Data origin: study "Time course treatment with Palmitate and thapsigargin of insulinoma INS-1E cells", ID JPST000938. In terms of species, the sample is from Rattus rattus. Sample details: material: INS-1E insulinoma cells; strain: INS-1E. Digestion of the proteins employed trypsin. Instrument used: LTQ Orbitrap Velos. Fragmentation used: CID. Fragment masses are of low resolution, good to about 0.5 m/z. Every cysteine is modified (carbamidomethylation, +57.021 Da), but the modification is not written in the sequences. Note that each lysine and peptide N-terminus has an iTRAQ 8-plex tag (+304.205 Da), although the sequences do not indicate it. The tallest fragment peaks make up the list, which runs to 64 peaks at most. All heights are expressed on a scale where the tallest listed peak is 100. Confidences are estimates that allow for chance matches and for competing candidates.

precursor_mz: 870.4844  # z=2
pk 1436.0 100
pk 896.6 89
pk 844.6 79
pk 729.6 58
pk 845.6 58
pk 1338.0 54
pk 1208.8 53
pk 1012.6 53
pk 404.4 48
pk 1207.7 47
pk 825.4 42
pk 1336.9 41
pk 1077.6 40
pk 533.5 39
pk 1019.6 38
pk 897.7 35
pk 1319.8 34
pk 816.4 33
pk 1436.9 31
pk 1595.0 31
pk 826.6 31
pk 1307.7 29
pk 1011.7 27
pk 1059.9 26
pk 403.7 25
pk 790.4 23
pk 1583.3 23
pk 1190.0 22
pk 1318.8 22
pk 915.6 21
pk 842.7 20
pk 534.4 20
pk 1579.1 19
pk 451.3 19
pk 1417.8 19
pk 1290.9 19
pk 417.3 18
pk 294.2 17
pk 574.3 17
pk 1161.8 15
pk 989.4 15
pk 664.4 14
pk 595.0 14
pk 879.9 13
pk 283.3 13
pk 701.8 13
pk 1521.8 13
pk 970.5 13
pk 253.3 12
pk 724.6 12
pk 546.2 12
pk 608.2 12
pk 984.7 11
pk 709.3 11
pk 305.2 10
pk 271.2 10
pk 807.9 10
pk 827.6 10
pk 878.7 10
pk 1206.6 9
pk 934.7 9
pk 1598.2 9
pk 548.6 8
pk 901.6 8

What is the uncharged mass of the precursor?
Taking the proton mass 1.00728 off the m/z and then multiplying by 2 gives 1738.954 Da.

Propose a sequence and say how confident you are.
VEPVDASGTEK, very strong, 99%

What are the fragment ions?
| m/z | ion |
|---|---|
| 451.3 | y1 |
| 825.4 | y5 |
| 896.6 | y6 |
| 1011.7 | y7 |
| 1207.7 | y9 |
| 1336.9 | y10 |
| 404.4 | b1 |
| 533.5 | b2 |
| 729.6 | b4 |
| 844.6 | b5 |
| 915.6 | b6 |
| 878.7 | y6-H2O |
| 1318.8 | y10-H2O |
| 1319.8 | y10-NH3 |
| 984.7 | b7-H2O |
| 897.7 | y6 13C |

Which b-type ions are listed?
b1, b2, b4, b5 and b6.

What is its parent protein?
4-trimethylaminobutyraldehyde dehydrogenase (Aldh9a1, Q9JLJ3, Rattus norvegicus), residues 20 to 30.

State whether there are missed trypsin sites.
No missed cleavages.